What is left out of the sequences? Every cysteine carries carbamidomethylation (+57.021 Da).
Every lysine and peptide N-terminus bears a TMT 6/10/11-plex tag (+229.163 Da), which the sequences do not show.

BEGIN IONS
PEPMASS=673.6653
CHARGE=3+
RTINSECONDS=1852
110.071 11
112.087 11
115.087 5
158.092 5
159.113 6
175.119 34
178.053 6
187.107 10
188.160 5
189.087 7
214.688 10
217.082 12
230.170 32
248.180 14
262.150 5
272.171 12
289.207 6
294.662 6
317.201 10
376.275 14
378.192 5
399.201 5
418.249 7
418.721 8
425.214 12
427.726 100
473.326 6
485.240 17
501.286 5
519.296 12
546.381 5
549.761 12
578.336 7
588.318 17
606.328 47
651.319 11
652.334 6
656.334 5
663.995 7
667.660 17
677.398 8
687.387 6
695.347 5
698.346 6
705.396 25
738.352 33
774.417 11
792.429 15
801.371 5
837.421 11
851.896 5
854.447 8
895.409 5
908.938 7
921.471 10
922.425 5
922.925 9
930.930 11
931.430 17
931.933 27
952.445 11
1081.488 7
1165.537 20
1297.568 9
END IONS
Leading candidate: STTSVSEEDVSSRYSR
Estimated confidence: 99%
Mass error: -0.7 ppm | Matched intensity: 74% | Bonds covered: 13 of 15 | Source protein: PRKC apoptosis WT1 regulator protein (PAWR, Q96IZ0) | Species: Homo sapiens | Order not shown by the fragments: S11-R13
Ion assignments: 175.119 is y1; 262.150 is y2; 425.214 is y3; 378.192 is y6++; 854.447 is y7; 427.726 is y7++; 485.240 is y8++; 549.761 is y9++; 801.371 is y14++; 851.896 is y15++; 317.201 is b1; 418.249 is b2; 519.296 is b3; 606.328 is b4; 705.396 is b5; 792.429 is b6; 921.471 is b7; 1165.537 is b9; 158.092 is y1-NH3; 651.319 is y5-NH3; 738.352 is y6-NH3; 837.421 is y7-NH3; 418.721 is y7-H2O++; 952.445 is y8-NH3; 1081.488 is y9-NH3; 1297.568 is y11-NH3; 501.286 is b3-H2O; 588.318 is b4-H2O; 687.387 is b5-H2O; 774.417 is b6-H2O; 289.207 is a1; 578.336 is a4; 677.398 is a5; 667.660 is parent-H2O+++; 159.113 is internal SV-CO; 187.107 is internal SV; 189.087 is internal TS; 217.082 is internal SE; 112.087 is Imm-R-NH3; 230.170 is tag ion

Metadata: The proteins underwent trypsin digestion.